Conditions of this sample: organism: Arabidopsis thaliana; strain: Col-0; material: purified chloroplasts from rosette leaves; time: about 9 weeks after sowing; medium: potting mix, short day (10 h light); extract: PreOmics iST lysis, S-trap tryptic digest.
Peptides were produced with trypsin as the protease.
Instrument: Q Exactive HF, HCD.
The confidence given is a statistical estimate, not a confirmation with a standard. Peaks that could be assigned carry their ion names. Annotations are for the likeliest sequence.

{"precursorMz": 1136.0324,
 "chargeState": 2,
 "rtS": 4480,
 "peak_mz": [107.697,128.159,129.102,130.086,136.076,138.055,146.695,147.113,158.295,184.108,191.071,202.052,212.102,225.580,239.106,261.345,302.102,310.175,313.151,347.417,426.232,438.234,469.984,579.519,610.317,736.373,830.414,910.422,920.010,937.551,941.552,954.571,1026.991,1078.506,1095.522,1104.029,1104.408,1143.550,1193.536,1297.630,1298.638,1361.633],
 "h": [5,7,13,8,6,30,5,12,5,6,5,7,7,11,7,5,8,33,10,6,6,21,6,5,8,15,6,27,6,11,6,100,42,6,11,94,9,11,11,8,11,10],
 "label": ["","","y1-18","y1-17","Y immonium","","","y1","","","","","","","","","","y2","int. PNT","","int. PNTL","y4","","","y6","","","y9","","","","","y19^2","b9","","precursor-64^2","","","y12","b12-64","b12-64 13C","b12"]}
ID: AM[Oxidation]PNTLMFRPADGNETAGAYK 80% / AMPNTLM[Oxidation]FRPADGNETAGAYK 10%
Precursor neutral mass: 2270.050 Da